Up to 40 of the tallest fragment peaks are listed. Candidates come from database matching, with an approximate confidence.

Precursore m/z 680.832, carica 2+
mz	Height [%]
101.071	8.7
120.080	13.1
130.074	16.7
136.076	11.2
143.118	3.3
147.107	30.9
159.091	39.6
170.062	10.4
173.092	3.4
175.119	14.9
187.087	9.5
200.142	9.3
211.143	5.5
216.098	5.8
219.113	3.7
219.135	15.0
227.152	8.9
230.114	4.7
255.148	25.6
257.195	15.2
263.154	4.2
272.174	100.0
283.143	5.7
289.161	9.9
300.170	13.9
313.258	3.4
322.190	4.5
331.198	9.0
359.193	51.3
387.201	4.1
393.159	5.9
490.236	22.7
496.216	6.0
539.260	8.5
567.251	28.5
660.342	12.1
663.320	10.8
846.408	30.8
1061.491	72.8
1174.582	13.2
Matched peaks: 272.174 -> a2, 1061.491 -> y10, 359.193 -> y3, 159.091 -> imm W, 846.408 -> y8, 490.236 -> y4, 300.170 -> b2, 1174.582 -> y11, 660.342 -> y6, 101.071 -> imm Q, 216.098 -> int SQ, 387.201 -> b3
Shortlist:
1) WISQGEGLMPDK (99%)
Molecular formula: C60H93N15O19S; Monoisotopic mass: 1359.6493 Da; Intensity explained: 56%; Cleavages seen: 7 of 11; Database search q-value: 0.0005; Precursor neutral mass: 1359.649 Da; Termini: one end was not made by the enzyme; Order not shown by the fragments: G5-E6, G7-L8, P10-K12

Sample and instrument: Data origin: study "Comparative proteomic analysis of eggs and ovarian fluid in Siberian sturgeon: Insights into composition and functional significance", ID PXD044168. Sample: Acipenser baerii. Comparative proteomic study of eggs and ovarian fluid collected from the same five hormonally stimulated Siberian sturgeon females in the spawning season. The aim was to characterise the protein composition of both materials and identify differentially abundant proteins and their functions. The protein sample was treated with trypsin for digestion. Source instrument: Orbitrap Exploris 480.